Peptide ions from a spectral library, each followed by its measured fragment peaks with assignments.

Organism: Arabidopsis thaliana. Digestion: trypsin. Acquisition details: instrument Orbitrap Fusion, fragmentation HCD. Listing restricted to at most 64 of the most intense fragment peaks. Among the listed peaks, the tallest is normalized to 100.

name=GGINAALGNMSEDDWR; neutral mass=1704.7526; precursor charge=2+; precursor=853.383
- 120.0802:5
- 123.2666:3
- 136.0752:3
- 158.0918:4 [y1-NH3+]
- 175.1183:11 [y1+]
- 178.4943:2
- 181.6283:12
- 186.0869:10 [internal NA]
- 200.1393:4 [a3+]
- 213.0859:3
- 228.1330:10 [b3+]
- 249.1210:4
- 254.1490:6
- 255.1082:3
- 257.1230:11 [internal NAA]
- 271.1751:4
- 285.1561:4 [internal GIN]
- 299.1708:7 [internal INA]
- 300.1297:8
- 325.1502:5 [b4-NH3+]
- 325.1884:4
- 342.1756:8 [b4+]
- 354.1389:13
- 361.1973:75 [y2+]
- 368.1928:13
- 370.2084:5 [internal INAA]
- 383.1115:7
- 385.2162:4 [a5+]
- 396.1880:7 [b5-NH3+]
- 413.2129:8 [b5+]
- 422.2037:4
- 439.2278:19
- 448.2860:3
- 456.2543:5 [a6+]
- 458.2980:4
- 466.2447:3
- 467.2250:12 [b6-NH3+]
- 476.2247:14 [y3+]
- 484.2523:11 [b6+]
- 493.5003:3
- 500.7805:3
- 510.2765:4
- 552.3193:3
- 591.2535:7 [y4+]
- 597.3391:4 [b7+]
- 621.2498:3
- 646.2609:3
- 720.2917:3 [y5+]
- 807.3254:20 [y6+]
- 837.9477:4
- 844.4117:4
- 869.4307:5
- 869.9302:7
- 938.3660:11 [y7+]
- 1052.4061:18 [y8+]
- 1091.4158:4 [y9-H2O+]
- 1092.4092:7 [y9-NH3+]
- 1109.4287:100 [y9+]
- 1205.5106:4
- 1222.5100:60 [y10+]
- 1293.5486:47 [y11+]
- 1346.6432:4
- 1364.5834:17 [y12+]
- 1478.6176:5 [y13+]
Certainty: high, 99%

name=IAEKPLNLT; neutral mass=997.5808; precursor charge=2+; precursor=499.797
- 84.0804:4 [K-NH3 immonium]
- 86.0961:100 [L/I immonium]
- 102.0547:5 [y1-H2O+]
- 104.0525:4
- 120.0652:16 [y1+]
- 120.0805:8
- 127.0864:12
- 129.1020:11
- 133.0315:4
- 136.0755:7
- 147.1125:4
- 150.0581:13
- 155.0813:5
- 157.1333:18 [a2+]
- 159.0916:3
- 171.1127:5
- 175.1187:3
- 181.6257:4
- 185.1284:17 [b2+]
- 185.1646:12
- 200.1396:3 [internal LN-CO]
- 211.1440:3 [internal PL]
- 213.1598:6
- 221.0953:3
- 227.1020:4
- 228.1343:3 [internal LN]
- 230.0805:4
- 233.1494:5 [y2+]
- 240.1346:6
- 249.1231:5
- 302.0985:4
- 310.1401:3
- 314.1721:3 [b3+]
- 325.1870:12 [internal PLN]
- 328.1500:5
- 358.1764:5
- 375.2138:5 [b7-NH3++]
- 410.2769:3
- 438.2704:8 [internal PLNL]
- 442.2645:3 [b4+]
- 471.2469:5
- 472.2881:5
- 539.3185:4 [b5+]
- 540.3018:4 [y5-NH3+]
- 557.3296:12 [y5+]
- 565.2983:3
- 582.3232:4
- 599.3524:6
- 618.2920:4
- 636.3344:4
- 652.3986:4 [b6+]
- 653.3590:4
- 685.4233:4 [y6+]
- 687.3775:3
- 688.3821:6
- 715.3452:8
- 721.4243:4
- 749.4189:6 [b7-NH3+]
- 766.4457:24 [b7+]
- 786.4434:11
- 814.4675:6 [y7+]
- 843.4352:3
- 844.4279:8
- 885.5071:12 [y8+]
Certainty: high, 99%

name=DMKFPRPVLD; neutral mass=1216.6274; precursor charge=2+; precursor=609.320
- 86.0959:5 [L/I immonium]
- 99.8201:2
- 115.6449:2
- 120.0800:5 [F immonium]
- 129.1014:71
- 136.0750:3
- 144.5116:2
- 171.0757:12
- 181.6255:14
- 197.1277:3 [internal PV]
- 219.0786:19 [a2+]
- 231.1476:7
- 233.1636:4
- 247.0739:4 [b2+]
- 247.1278:3 [y2+]
- 254.1605:6 [internal PR]
- 260.1427:5 [internal MK]
- 300.6787:3
- 375.1679:3 [b3+]
- 401.2263:3 [internal FPR]
- 407.2073:4 [internal MKF]
- 443.2467:4 [y4+]
- 461.6575:3
- 462.8230:3
- 472.2645:3
- 477.7727:3 [y8-NH3++]
- 486.2828:12 [y8++]
- 504.2251:7 [b4-H2O+]
- 522.2354:19 [b4+]
- 542.8048:6 [b9++]
- 551.8066:7 [y9++]
- 563.3694:5
- 581.3738:4
- 599.3453:5 [y5+]
- 696.2637:4
- 696.4018:100 [y6+]
- 706.3812:3
- 710.4382:5
- 838.5244:5
- 843.4707:72 [y7+]
- 939.5117:3
- 943.5157:4
- 957.4895:3
- 971.5579:23 [y8+]
Certainty: high, 99%

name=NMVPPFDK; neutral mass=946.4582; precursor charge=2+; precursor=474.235
- 86.0961:3
- 88.0391:5 [D immonium]
- 104.0523:6 [M immonium]
- 120.0803:4 [F immonium]
- 129.1023:3 [y1-H2O+]
- 147.1121:2 [y1+]
- 153.0652:6
- 159.0594:3
- 169.1334:6 [internal VP-CO]
- 170.0918:38
- 181.6201:5
- 184.0408:3
- 197.1289:3 [internal VP]
- 201.0686:2
- 203.1214:4
- 212.0383:3
- 218.0954:43 [a2+]
- 229.0641:6 [b2-NH3+]
- 246.0902:32 [b2+]
- 262.1393:7 [y2+]
- 286.1219:4
- 302.1601:10 [y5++]
- 311.1040:3
- 328.1310:5 [b3-NH3+]
- 342.1800:4 [internal PPF]
- 342.6085:3
- 345.1586:14 [b3+]
- 360.1535:5 [internal PFD]
- 378.1671:2
- 379.9667:3
- 409.2086:5 [y3+]
- 457.2074:14 [internal PPFD]
- 506.2597:25 [y4+]
- 585.3021:8 [y5-H2O+]
- 603.2026:4
- 603.3128:100 [y5+]
- 661.3032:3
- 702.3810:14 [y6+]
- 843.4072:5
- 859.3215:2
Certainty: high, 99%

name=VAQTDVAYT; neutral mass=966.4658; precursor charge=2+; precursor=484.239
- 84.0443:6 [Q-NH3 immonium]
- 91.0542:3
- 101.0708:11 [Q immonium]
- 102.0549:10 [y1-H2O+]
- 119.0491:3
- 120.0654:38 [y1+]
- 136.0757:100 [Y immonium]
- 143.1178:21 [a2+]
- 171.1128:17 [b2+]
- 183.0764:3
- 185.0919:2
- 200.1031:9 [internal AQ]
- 207.1129:6 [internal AY-CO]
- 212.1026:2 [internal QT-H2O]
- 213.0872:3
- 215.1034:2 [internal DV]
- 217.0820:3 [internal TD]
- 230.1134:4 [internal QT]
- 235.1078:4 [internal AY]
- 265.1183:24 [y2-H2O+]
- 272.1714:3
- 283.1296:14 [y2+]
- 286.1398:5 [internal DVA]
- 299.1714:6 [b3+]
- 301.1515:3 [internal AQT]
- 316.1505:12 [internal TDV]
- 327.1300:3 [internal QTD-H2O]
- 328.1145:2
- 334.1757:3 [internal VAY]
- 336.1553:17 [y3-H2O+]
- 345.1404:7 [internal QTD]
- 369.1767:2
- 370.2083:2
- 381.1768:10
- 387.1877:9 [internal TDVA]
- 398.1669:2
- 399.1871:4
- 400.2195:2 [b4+]
- 415.2178:2
- 416.1774:6 [internal AQTD]
- 426.1978:2
- 427.1823:7
- 435.2234:3 [y4-H2O+]
- 444.2079:4 [internal QTDV]
- 458.2250:2
- 470.2255:2
- 479.2220:2
- 480.2074:3
- 486.2546:4
- 487.2482:2 [a5+]
- 497.2345:10 [b5-H2O+]
- 498.2195:6 [b5-NH3+]
- 515.2453:14 [b5+]
- 541.2607:2
- 550.2513:5 [y5-H2O+]
- 557.2932:2
- 568.2747:4
- 586.2838:7
- 596.3035:4 [b6-H2O+]
- 614.3128:5 [b6+]
- 651.2965:6 [y6-H2O+]
- 667.3372:3 [b7-H2O+]
- 685.3479:3 [b7+]
- 762.3292:3
Certainty: high, 99%

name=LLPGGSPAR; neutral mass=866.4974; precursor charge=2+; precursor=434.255
- 86.0962:47 [L/I immonium]
- 118.8162:9
- 155.0815:8 [internal PG]
- 175.1187:14 [y1+]
- 181.6273:24
- 199.1805:38 [a2+]
- 287.8041:7
- 321.1721:100 [y7++]
- 326.1814:11 [y3-NH3+]
- 343.2089:8 [y3+]
- 399.6532:7
- 487.2637:24 [y5+]
- 544.2844:89 [y6+]
- 641.3369:53 [y7+]
Certainty: high, 99%